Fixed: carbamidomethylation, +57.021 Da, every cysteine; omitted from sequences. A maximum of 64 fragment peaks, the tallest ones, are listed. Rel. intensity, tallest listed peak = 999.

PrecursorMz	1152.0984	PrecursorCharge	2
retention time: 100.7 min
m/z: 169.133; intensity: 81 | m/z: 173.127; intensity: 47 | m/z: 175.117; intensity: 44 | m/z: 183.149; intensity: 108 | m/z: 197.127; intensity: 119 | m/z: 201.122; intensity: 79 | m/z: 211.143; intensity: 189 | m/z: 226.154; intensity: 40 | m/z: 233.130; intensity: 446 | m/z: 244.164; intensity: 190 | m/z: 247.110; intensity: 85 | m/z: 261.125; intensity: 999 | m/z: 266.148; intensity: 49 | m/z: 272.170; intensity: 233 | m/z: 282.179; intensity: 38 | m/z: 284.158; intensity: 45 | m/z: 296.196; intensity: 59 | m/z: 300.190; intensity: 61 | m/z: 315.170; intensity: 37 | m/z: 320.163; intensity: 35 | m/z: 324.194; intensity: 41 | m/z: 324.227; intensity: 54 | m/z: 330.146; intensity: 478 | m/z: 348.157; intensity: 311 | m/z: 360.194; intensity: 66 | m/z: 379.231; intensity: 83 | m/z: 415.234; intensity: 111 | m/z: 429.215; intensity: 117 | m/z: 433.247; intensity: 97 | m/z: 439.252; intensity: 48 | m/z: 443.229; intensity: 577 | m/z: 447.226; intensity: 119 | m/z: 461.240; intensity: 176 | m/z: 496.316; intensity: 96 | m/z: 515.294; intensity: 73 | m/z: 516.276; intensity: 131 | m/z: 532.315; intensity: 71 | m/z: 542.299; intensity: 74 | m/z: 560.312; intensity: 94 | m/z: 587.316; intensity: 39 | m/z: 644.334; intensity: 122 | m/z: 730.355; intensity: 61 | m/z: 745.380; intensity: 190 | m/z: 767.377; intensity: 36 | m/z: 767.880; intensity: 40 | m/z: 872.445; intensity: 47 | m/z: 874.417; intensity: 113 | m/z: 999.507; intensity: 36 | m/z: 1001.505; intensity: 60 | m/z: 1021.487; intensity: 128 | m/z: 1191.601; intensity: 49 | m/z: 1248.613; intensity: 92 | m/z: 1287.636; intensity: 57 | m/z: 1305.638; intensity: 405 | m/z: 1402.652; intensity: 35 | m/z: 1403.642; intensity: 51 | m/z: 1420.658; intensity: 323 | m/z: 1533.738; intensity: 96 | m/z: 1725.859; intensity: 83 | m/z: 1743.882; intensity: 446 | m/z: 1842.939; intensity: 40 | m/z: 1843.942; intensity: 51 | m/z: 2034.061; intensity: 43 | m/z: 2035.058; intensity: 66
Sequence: M(+15.99)LSIVPLLN(+0.98)GGGLFETGAGGSAPK
Estimated confidence: confident, 99%
Mods: oxidation on M1 and deamidation on N9 | Error: -2.4 ppm | Explained intensity: 82% | Bond coverage: 16 of 23 | From protein: Isocitrate dehydrogenase [NADP] (idh, A0A0K2G8E9) | Residues: 566-589 | Species: Nitrospira moscoviensis | Precursor neutral mass: 2302.182 Da | Order not fixed by the main ion series: M1-L2, P6-L7, G12-L13, G19-A22, P23-K24
Explained peaks: 173.127 -> int LS-CO | 183.149 -> int PL-CO | 197.127 -> b2-CH4SO | 201.122 -> int LS | 211.143 -> int PL | 226.154 -> y2-H2O | 233.130 -> a2 | 244.164 -> y2 | 261.125 -> b2 | 282.179 -> int SIV-H2O | 284.158 -> b3-CH4SO | 300.190 -> int SIV | 320.163 -> a3 | 324.227 -> int PLL | 330.146 -> b3-H2O | 348.157 -> b3 | 433.247 -> a4 | 439.252 -> int PLLN(+0.98) | 443.229 -> b4-H2O | 461.240 -> b4 | 516.276 -> y6 | 532.315 -> a5 | 542.299 -> b5-H2O | 560.312 -> b5 | 587.316 -> y7 | 644.334 -> y8 | 745.380 -> y9 | 767.377 -> y17^2 | 767.880 -> y17^2 isotope | 872.445 -> y19^2 | 874.417 -> y10 | 1021.487 -> y11 | 1191.601 -> y13 | 1248.613 -> y14 | 1287.636 -> y15-H2O | 1305.638 -> y15 | 1402.652 -> y16-H2O | 1403.642 -> y16-NH3 | 1420.658 -> y16 | 1533.738 -> y17 | 1725.859 -> y19-H2O | 1743.882 -> y19 | 1842.939 -> y20 | 1843.942 -> y20 isotope

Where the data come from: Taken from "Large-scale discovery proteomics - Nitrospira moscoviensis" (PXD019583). The sample material stems from Nitrospira moscoviensis. Protease for the digest: trypsin. Instrument: Q Exactive.